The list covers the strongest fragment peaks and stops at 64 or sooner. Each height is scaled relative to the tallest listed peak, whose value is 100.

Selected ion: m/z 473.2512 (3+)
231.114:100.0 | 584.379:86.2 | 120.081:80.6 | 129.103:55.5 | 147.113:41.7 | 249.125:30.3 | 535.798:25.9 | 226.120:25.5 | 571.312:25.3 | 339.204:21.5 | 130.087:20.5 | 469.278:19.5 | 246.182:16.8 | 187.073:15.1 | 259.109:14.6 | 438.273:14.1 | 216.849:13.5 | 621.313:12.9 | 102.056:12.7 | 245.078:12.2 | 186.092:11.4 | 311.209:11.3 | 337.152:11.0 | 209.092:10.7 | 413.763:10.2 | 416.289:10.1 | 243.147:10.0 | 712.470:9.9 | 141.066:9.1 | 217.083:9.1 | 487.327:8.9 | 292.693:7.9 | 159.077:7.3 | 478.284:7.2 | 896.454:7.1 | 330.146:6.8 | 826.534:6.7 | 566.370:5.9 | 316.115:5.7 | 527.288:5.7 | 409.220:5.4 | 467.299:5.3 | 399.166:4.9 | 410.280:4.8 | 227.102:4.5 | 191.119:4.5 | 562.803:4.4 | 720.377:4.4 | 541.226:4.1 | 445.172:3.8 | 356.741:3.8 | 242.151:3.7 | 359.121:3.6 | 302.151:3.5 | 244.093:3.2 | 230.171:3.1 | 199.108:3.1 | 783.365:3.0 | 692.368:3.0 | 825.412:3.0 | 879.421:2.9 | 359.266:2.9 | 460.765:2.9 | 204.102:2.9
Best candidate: EFADENKPAGLVK
Estimated confidence: 99%
Calculated monoisotopic mass: 1416.7249 Da | Precursor mass error: +4.8 ppm | Order not fixed by the main ion series: E1-F2
Assigned peaks:
231.114:100.0 n/a | 584.379:86.2 y6+ | 120.081:80.6 imm. F | 129.103:55.5 y1-H2O+ | 147.113:41.7 y1+ | 249.125:30.3 a2+ | 535.798:25.9 y10++ | 226.120:25.5 internal-PAG | 571.312:25.3 y11++ | 339.204:21.5 internal-PAGL | 130.087:20.5 y1-NH3+ | 469.278:19.5 y9-H2O++ | 246.182:16.8 y2+ | 187.073:15.1 internal-AD | 259.109:14.6 b2-H2O+ | 438.273:14.1 internal-PAGLV | 216.849:13.5 n/a | 621.313:12.9 n/a | 102.056:12.7 a1+ | 245.078:12.2 internal-DE | 186.092:11.4 n/a | 311.209:11.3 n/a | 337.152:11.0 n/a | 209.092:10.7 n/a | 413.763:10.2 y8++ | 416.289:10.1 y4+ | 243.147:10.0 internal-NK | 712.470:9.9 y7+ | 141.066:9.1 n/a | 217.083:9.1 internal-DE-CO | 487.327:8.9 y5+ | 292.693:7.9 y6++ | 159.077:7.3 internal-AD-CO | 478.284:7.2 y9++ | 896.454:7.1 n/a | 330.146:6.8 b3-H2O+ | 826.534:6.7 n/a | 566.370:5.9 n/a | 316.115:5.7 internal-ADE | 527.288:5.7 y10-NH3++ | 409.220:5.4 n/a | 467.299:5.3 n/a | 399.166:4.9 n/a | 410.280:4.8 n/a | 227.102:4.5 n/a | 191.119:4.5 n/a | 562.803:4.4 y11-NH3++ | 720.377:4.4 n/a | 541.226:4.1 n/a | 445.172:3.8 b4-H2O+ | 356.741:3.8 y7++ | 242.151:3.7 internal-AGL | 359.121:3.6 internal-DEN | 302.151:3.5 n/a | 244.093:3.2 internal-EN | 230.171:3.1 n/a | 199.108:3.1 n/a | 783.365:3.0 n/a | 692.368:3.0 n/a | 825.412:3.0 n/a | 879.421:2.9 n/a | 359.266:2.9 y3+ | 460.765:2.9 n/a | 204.102:2.9 n/a

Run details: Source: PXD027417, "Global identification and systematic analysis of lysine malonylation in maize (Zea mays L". The origin of the sample is Zea mays. Sample details: strain: Qingnong-11; material: young leaves; time: four-leaf stage; setting: greenhouse, 25 °C; extract: anti-malonyllysine antibody enrichment of tryptic peptides. The digestion used trypsin. Fragment spectra were generated by HCD and measured on Q Exactive Plus.